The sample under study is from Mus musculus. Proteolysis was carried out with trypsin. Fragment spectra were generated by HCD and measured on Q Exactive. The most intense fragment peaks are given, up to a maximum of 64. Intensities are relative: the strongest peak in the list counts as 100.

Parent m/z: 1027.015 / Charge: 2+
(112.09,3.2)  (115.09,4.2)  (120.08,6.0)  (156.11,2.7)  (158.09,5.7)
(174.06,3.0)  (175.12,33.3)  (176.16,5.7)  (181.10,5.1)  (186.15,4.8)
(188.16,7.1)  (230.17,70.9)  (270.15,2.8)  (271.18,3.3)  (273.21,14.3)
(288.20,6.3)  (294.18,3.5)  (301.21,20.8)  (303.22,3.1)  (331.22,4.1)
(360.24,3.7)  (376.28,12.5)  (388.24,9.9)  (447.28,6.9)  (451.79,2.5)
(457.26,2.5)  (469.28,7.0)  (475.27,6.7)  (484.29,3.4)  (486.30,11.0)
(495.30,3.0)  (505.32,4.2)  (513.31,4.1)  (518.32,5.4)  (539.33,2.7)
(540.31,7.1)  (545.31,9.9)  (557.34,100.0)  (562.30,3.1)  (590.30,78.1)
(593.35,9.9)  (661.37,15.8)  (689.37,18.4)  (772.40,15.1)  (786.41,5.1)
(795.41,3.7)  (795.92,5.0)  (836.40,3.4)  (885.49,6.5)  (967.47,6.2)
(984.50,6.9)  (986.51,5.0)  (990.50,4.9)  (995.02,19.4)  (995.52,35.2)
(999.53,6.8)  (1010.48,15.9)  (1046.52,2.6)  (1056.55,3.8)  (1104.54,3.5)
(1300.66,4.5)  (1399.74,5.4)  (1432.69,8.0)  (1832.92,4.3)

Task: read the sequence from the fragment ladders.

The neutral mass of the precursor (m/z 1027.015, 2+) is 2052.015 Da.

y ions, from the C-terminus, starting at water plus a proton (19.018):
y1 175.12: +156.10 = R
y2 288.20: +113.08 = L/I
y4 486.30: +198.10 = a gap that could be P + T
y5 557.34: +71.04 = A
y? 786.41: +229.07 = a gap that could be D + N
y? 990.50: +204.09 = a gap that could be F + G
y? 1104.54: +114.04 = N
Difference between MH+ and the last y ion: 948.48 = a gap (residues unknown)

b ladder from the N-terminus, baseline proton = 1.007:
b1 301.21: +300.20 = A with the terminal +229.16
b2 388.24: +87.03 = S
b3 475.27: +87.03 = S
b4 590.30: +115.03 = D
b5 689.37: +99.07 = V
b6 836.40: +147.03 = M(+15.99)

Joining the ladders at b 836.40 and y 1104.54: 113.09 = L/I

Reading, N- to C-terminus: [+229.1629]-ASSDVM[+15.9949]LN<gap 204.09><gap 229.07>A<gap 198.10>LR (unresolved stretches are given as masses). L = Leu or Ile.

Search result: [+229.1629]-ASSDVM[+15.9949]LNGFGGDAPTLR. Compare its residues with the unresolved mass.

GF accounts for the 204.09 gap (calc. 204.090).
GGD accounts for the 229.07 gap (calc. 229.070).
PT accounts for the 198.10 gap (calc. 198.100).
Calculated mass 2052.015 Da; observed 2052.015 Da.

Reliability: almost certain, 99%
Fragment ions: y1 = 175.12 | y2 = 288.20 | y4 = 486.30 | y5 = 557.34 | y8 = 786.41 | y10 = 990.50 | y11 = 1104.54 | b1 = 301.21 | b2 = 388.24 | b3 = 475.27 | b4 = 590.30 | b5 = 689.37 | b6 = 836.40 | y1-NH3 = 158.09 | y2-NH3 = 271.18 | y4-NH3 = 469.28 | y5-H2O = 539.33 | y5-NH3 = 540.31 | y13-CH4SO = 1300.66 | y14-CH4SO = 1399.74 | b3-H2O = 457.26 | b6-CH4SO = 772.40 | b7-CH4SO = 885.49 | b8-CH4SO = 999.53 | b9-CH4SO = 1056.55 | b13-CH4SO = 1432.69 | a1 = 273.21 | a2 = 360.24 | a3 = 447.28 | a4 = 562.30 | a5 = 661.37 | precursor-CH4SO(2+) = 995.02 | int. APT = 270.15 | Imm-R-NH3 = 112.09 | Imm-F = 120.08 | tag ion = 230.17 | precursor-CH4SO(2+) 13C = 995.52